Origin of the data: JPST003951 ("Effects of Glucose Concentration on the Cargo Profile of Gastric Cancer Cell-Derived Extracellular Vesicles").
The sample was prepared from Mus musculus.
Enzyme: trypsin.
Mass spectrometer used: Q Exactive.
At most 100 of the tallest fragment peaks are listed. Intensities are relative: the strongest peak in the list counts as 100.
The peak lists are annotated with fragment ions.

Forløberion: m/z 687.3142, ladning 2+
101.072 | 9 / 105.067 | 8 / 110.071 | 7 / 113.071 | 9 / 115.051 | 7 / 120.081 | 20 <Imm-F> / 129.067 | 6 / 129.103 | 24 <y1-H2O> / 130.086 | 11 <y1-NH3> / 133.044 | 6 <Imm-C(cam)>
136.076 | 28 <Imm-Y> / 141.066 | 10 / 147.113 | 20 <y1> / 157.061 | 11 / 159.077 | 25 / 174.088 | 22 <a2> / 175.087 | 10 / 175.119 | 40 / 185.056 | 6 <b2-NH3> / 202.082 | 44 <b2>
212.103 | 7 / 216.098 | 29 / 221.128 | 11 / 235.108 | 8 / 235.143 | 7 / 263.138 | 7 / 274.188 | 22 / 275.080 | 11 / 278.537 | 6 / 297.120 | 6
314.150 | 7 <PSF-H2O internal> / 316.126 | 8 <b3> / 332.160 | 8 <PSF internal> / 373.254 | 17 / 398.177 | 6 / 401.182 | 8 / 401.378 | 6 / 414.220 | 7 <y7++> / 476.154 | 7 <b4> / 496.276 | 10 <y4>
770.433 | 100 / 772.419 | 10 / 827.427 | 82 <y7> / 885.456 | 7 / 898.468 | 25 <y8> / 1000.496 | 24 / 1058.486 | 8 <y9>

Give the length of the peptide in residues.
Number of residues: 12.

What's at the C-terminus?
K (lysine).

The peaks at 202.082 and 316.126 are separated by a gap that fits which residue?
Spacing 114.044 -> asparagine (N), residue mass 114.043.

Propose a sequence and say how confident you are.
* NSNC[Carbamidomethyl]APSFSYVK | 0.99

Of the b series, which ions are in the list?
b2, b3 and b4.

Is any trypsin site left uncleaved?
None were missed.

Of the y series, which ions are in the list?
y1, y4, y7, y8 and y9.